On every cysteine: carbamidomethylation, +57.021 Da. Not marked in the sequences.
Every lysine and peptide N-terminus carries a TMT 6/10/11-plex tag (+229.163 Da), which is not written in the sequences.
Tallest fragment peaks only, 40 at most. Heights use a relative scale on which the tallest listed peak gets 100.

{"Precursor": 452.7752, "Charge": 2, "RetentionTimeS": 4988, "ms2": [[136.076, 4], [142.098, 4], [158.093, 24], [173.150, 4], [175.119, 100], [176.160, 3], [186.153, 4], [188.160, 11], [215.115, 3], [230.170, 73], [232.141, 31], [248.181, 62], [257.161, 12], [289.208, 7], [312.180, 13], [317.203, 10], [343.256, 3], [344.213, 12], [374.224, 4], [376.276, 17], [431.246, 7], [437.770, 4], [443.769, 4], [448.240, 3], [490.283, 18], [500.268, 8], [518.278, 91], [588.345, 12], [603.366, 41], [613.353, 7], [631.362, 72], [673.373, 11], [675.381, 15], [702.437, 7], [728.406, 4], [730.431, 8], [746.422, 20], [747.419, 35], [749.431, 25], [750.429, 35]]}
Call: SGGSLVR (prob. 0.50); alternatively SGGSIVR (prob. 0.50)
Ions assigned (top candidate):
ion	m/z
y1-NH3+	158.093
y1+	175.119
whole tag	230.170
y2-NH3+	257.161
a1+	289.208
b1+	317.203
b2+	374.224
b3+	431.246
precursor-H2O++	443.769
a4+	490.283
b4-H2O+	500.268
b4+	518.278
y6+	588.345
a5+	603.366
b5-H2O+	613.353
b5+	631.362
a6+	702.437
b6+	730.431

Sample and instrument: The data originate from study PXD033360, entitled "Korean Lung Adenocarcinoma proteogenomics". The biological material was derived from Homo sapiens. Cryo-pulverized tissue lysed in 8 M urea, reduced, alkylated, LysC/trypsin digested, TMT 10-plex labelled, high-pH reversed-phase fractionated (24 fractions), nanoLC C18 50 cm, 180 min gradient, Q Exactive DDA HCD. The sample: material: lung tissue; clinical group: never-smoker lung adenocarcinoma without EGFR or ALK alteration; extract: tryptic peptides, high-pH reversed-phase fraction, global proteome; fraction: 11. Digestion was done with trypsin. Setup: Q Exactive, HCD.